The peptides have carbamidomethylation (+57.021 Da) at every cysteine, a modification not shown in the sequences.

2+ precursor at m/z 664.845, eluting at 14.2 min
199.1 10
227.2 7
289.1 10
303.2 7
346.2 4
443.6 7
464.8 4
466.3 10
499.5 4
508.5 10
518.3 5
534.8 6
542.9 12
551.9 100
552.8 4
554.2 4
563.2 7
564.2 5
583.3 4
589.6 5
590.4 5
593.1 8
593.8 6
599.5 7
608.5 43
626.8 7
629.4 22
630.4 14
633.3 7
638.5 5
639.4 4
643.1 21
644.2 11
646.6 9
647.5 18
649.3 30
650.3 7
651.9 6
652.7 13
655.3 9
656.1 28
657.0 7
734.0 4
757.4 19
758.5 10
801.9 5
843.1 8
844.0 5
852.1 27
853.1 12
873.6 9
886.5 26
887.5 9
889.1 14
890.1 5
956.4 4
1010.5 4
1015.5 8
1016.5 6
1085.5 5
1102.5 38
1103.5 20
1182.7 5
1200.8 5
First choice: LLSEEQYYRK (confidence 99%)
Formula: C60H93N15O19 | Calculated monoisotopic mass: 1327.6772 Da | Share of listed intensity explained: 53% | Bond coverage: 9 of 9 | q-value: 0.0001 | Taxon: Trypanosoma brucei | Neutral mass: 1327.675 Da | Order not fixed by the main ion series: none
Fragment ions: 199.1 a2; 227.2 b2; 303.2 y2; 466.3 y3; 508.5 y7^2; 542.9 y8-H2O^2; 551.9 y8^2; 554.2 b5-H2O; 608.5 y9^2; 629.4 y4; 656.1 prec-H2O^2; 757.4 y5; 758.5 y5 iso1; 886.5 y6; 887.5 y6 iso1; 1015.5 y7; 1016.5 y7 iso1; 1085.5 y8-NH3; 1102.5 y8; 1103.5 y8 iso1; 1182.7 b9

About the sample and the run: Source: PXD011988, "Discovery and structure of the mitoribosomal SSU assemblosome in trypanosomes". The sample is from Trypanosoma brucei brucei TREU927. The sample: strain: TREU927; material: affinity-purified mitoribosomal small subunit assembly intermediate. The protease used was trypsin. Recorded on LTQ Orbitrap Elite. The fragment scans are low resolution (about ±0.5 m/z).